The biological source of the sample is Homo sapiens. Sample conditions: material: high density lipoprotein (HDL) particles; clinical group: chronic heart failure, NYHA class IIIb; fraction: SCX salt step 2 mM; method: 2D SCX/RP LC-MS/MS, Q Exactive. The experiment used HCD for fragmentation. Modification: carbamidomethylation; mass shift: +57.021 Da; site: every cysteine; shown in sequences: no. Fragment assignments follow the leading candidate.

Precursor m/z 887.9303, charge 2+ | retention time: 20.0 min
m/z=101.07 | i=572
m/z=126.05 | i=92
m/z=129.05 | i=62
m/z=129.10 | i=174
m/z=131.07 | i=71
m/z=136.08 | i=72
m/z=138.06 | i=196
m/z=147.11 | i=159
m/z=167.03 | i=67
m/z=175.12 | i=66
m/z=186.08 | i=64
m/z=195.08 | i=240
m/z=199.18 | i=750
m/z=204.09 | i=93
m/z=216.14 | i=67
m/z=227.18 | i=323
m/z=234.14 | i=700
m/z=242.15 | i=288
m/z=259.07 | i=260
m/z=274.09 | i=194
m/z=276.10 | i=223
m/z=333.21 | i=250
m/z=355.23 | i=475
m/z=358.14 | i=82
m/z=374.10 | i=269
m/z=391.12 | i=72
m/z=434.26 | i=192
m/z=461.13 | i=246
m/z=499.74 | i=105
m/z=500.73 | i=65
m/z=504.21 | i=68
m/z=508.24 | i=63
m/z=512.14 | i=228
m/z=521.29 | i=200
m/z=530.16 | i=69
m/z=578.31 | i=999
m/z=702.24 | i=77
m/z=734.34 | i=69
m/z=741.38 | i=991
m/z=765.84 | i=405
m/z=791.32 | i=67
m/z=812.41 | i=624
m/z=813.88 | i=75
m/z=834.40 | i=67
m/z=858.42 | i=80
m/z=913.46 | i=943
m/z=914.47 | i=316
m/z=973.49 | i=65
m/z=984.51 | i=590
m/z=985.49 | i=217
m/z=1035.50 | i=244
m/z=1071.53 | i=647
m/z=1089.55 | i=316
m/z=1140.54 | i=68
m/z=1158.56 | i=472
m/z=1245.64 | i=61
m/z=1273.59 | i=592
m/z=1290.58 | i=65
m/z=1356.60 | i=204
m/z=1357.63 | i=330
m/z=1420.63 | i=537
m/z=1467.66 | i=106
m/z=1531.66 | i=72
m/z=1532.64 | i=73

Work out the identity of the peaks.
y6 (578.31); y7 (741.38); y9 (913.46); a2 (199.18); y2 (234.14); y11 (1071.53); y8 (812.41); y13 (1273.59); y10 (984.51); imm. Q (101.07); y14 (1420.63); b3 (355.23); y12 (1158.56); y15-H2O++ (765.84); b2 (227.18); LQ internal (242.15); y3 (333.21); QM[Oxidation] internal (276.10); y5 (521.29); y4 (434.26); y1-H2O (129.10); y1 (147.11); y15-NH3 (1531.66); imm. Y (136.08); LQM[Oxidation]D internal (504.21); y12-H2O (1140.54); y2-H2O (216.14)

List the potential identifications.
LLQM[Oxidation]DSSATAYGSTVSK
Match confidence: near certain

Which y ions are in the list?
y1, y2, y3, y4, y5, y6, y7, y8, y9, y10, y11, y12, y13 and y14.

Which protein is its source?
Apolipoprotein B-100 (APOB, P04114), residues 1147 to 1163.

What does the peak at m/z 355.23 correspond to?
m/z 355.23 is due to b3, that is, the first 3 residues (LLQ), charge 1+.